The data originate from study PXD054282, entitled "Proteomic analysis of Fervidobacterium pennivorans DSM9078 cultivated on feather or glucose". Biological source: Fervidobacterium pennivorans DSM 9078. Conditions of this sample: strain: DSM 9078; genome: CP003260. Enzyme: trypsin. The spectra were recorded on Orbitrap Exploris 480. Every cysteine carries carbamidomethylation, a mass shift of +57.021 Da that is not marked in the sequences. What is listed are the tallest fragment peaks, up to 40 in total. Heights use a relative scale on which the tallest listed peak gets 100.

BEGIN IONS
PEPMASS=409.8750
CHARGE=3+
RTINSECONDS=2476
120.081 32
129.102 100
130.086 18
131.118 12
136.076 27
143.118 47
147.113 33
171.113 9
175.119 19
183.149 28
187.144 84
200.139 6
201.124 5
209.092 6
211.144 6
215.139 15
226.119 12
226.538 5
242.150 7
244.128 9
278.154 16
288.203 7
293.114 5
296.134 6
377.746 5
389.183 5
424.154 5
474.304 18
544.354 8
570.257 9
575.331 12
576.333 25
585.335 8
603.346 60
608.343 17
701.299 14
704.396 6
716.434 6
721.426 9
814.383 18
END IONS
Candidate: AVDKLMYEMK [99%]
PTMs: none
Calculated mass: 1226.6039 Da
Precursor error: -0.6 ppm
Share of listed intensity explained: 41%
Organism: Fervidobacterium pennivorans
Order taken from the database: A1-V2, D3-K4, Y7-E8
Fragment matches:
- 129.102: y_1-H2O
- 130.086: y_1-NH3
- 136.076: imm. Y
- 143.118: a_2
- 147.113: y_1
- 171.113: b_2
- 278.154: y_2
- 389.183: y_3-H2O
- 424.154: int. MYE
- 570.257: y_4
- 701.299: y_5
- 814.383: y_6